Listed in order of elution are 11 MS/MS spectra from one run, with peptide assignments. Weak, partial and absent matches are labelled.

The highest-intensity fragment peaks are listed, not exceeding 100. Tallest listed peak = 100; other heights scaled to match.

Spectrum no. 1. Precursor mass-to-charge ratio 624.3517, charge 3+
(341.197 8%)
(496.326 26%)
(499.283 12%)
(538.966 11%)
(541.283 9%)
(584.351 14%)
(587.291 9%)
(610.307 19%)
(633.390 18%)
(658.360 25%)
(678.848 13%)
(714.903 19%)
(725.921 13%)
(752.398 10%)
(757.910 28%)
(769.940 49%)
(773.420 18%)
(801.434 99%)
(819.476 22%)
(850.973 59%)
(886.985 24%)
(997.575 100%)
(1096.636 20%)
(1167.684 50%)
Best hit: VAVSSLM[Oxidation]AVGAVHHHLVK (90%)
Modified residues: oxidation on M7
Theoretical neutral mass: 1870.0247 Da
Bonds covered: 8 of 17
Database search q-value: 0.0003
Observed mass: 1870.033 Da
Ion assignments:
496.33,y4
633.39,y5
997.58,y9
499.28,y9²⁺
1096.64,y10
1167.68,y11
584.35,y11²⁺
757.91,y14²⁺
801.43,y15²⁺
850.97,y16²⁺
725.92,y14-CH4SO²⁺

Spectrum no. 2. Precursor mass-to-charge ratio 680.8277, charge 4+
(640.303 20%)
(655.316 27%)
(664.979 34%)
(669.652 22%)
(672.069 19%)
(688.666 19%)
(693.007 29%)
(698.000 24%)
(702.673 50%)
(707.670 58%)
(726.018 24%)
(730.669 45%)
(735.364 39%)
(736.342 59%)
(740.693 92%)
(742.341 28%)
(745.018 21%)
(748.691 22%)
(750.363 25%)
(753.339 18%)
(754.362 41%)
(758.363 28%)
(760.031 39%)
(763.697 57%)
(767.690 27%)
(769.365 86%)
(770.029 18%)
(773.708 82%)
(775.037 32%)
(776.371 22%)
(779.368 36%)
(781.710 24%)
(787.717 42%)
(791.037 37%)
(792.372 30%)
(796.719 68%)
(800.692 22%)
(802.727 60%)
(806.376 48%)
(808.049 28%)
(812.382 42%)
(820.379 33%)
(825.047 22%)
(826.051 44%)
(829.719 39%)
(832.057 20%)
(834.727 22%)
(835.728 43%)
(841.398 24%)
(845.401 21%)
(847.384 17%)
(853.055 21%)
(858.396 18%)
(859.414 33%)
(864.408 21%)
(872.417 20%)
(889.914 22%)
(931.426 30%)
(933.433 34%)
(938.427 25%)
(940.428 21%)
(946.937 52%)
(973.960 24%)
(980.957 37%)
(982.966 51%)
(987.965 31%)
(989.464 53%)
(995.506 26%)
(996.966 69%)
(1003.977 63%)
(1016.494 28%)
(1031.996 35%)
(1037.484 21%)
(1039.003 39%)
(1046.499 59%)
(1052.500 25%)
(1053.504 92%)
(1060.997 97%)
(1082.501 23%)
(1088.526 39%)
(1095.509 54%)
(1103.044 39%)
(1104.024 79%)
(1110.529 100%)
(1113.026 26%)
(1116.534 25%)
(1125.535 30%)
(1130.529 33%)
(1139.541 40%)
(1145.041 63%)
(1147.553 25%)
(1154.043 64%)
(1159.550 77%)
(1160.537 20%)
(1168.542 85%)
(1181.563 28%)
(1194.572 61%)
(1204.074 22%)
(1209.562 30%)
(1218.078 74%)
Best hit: unknown
Observed mass: 2719.282 Da

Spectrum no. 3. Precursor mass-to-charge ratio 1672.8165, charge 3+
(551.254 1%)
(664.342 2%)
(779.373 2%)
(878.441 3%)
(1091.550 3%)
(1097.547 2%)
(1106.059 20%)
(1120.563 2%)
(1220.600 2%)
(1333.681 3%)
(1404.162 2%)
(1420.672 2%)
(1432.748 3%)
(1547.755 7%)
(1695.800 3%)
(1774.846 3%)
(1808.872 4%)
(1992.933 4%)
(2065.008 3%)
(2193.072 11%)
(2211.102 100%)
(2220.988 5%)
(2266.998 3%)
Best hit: no confident match
Observed mass: 5015.428 Da

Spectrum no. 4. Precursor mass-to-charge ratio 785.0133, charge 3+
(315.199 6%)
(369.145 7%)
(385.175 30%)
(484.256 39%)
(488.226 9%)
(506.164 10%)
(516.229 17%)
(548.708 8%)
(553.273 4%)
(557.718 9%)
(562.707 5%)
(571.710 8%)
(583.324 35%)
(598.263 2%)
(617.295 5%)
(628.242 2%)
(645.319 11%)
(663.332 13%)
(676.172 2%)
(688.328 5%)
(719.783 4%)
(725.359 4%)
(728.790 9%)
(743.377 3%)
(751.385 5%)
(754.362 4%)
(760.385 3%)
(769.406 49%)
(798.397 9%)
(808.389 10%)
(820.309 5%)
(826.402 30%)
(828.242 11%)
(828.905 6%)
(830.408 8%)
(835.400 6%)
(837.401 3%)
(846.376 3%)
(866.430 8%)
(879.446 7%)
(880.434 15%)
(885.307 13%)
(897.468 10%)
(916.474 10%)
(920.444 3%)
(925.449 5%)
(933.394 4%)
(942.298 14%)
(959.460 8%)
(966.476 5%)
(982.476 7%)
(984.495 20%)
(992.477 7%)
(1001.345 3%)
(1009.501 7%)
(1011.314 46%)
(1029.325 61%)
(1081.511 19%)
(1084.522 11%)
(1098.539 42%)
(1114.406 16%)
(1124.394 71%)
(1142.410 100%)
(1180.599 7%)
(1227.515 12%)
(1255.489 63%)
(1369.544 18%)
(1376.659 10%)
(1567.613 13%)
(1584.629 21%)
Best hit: DDTESM[Oxidation]ISSC[Carbamidomethyl]SSSFSSAARRR (30%) / something else (70%)
Observed mass: 2352.018 Da
Ion assignments:
315.20,y5²⁺
1142.41,b10
1124.39,b10-H2O
1114.41,a10

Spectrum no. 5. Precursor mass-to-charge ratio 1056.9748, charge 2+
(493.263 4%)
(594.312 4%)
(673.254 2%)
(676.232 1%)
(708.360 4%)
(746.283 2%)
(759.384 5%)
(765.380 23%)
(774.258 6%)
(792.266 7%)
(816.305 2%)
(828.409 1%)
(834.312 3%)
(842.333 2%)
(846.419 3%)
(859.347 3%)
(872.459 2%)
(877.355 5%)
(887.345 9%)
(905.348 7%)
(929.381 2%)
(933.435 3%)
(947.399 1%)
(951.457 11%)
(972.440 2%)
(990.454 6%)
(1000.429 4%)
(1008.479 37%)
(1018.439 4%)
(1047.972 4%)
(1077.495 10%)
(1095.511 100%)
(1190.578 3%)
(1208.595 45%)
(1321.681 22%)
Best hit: no reliable match
Observed mass: 2111.935 Da

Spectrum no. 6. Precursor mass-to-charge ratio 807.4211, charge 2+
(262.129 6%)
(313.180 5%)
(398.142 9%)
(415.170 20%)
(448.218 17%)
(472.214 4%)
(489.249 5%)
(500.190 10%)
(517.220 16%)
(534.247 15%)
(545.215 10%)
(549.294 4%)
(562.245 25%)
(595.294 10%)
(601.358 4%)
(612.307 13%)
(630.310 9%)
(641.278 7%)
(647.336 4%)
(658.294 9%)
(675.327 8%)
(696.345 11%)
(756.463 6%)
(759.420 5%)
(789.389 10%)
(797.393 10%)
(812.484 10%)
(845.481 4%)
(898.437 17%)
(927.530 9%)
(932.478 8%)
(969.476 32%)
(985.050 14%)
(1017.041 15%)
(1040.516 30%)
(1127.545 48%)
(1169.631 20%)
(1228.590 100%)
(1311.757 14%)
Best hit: not identified
Observed mass: 1612.828 Da

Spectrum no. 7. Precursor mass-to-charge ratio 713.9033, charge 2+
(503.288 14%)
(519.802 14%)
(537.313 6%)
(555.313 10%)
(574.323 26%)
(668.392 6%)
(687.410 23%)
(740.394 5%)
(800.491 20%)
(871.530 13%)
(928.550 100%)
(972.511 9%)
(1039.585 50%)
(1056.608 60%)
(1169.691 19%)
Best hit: DAALQGALLAELNK (99%)
Modified residues: none
Theoretical neutral mass: 1425.7827 Da
Bonds covered: 8 of 13
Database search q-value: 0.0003
Observed mass: 1425.792 Da
Ion assignments:
503.29,y4
574.32,y5
687.41,y6
800.49,y7
871.53,y8
928.55,y9
1056.61,y10
1169.69,y11
740.39,b8
1039.59,y10-NH3
519.80,y10-H2O²⁺

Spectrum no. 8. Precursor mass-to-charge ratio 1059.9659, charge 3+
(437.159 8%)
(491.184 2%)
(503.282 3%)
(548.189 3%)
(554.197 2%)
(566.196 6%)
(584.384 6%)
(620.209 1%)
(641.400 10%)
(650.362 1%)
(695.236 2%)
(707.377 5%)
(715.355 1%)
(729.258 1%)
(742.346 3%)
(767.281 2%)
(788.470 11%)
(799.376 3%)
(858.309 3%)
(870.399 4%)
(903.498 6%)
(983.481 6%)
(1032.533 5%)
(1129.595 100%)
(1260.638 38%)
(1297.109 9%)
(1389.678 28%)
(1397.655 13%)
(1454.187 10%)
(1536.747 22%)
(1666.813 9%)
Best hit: no peptide assigned
Observed mass: 3176.876 Da

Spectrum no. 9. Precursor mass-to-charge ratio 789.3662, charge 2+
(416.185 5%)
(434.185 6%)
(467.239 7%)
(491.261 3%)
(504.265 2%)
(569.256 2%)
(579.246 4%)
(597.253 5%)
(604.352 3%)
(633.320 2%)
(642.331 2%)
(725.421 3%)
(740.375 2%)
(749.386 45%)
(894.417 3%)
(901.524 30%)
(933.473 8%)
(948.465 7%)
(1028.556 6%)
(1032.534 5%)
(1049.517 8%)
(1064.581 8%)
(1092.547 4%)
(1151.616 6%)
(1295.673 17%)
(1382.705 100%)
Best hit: no peptide assigned
Observed mass: 1576.718 Da

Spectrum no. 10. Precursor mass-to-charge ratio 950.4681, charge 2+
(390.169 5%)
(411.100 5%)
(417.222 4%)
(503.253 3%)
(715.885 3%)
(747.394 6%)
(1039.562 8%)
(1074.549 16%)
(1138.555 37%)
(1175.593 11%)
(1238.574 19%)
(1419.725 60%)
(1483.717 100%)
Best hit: GM[Oxidation]VLPFTPLAM[Oxidation]SFDDVK (60%) / something else (40%)
Observed mass: 1898.922 Da
Ion assignments:
1138.56,y10
1483.72,y13
417.22,b4
1074.55,y10-CH4SO
1175.59,y11-CH4SO
1419.73,y13-CH4SO

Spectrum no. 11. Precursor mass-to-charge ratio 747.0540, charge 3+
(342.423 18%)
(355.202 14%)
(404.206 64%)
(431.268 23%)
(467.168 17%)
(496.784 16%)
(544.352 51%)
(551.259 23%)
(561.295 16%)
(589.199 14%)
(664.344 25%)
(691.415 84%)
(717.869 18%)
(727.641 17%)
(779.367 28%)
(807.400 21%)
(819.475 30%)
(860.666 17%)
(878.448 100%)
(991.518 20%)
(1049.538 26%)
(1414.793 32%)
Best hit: unknown
Observed mass: 2238.140 Da

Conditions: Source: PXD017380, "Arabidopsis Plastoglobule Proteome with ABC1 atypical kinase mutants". The material is from Arabidopsis thaliana. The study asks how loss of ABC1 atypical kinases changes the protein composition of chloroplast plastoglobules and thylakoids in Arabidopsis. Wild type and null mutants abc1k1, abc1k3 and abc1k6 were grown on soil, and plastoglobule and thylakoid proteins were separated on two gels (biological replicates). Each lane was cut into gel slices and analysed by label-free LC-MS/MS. Recorded for this sample: strain: Col-0; time: 2.5 weeks growth; medium: soil, 16 hour photoperiod. Protease: trypsin. Instrument: Q Exactive.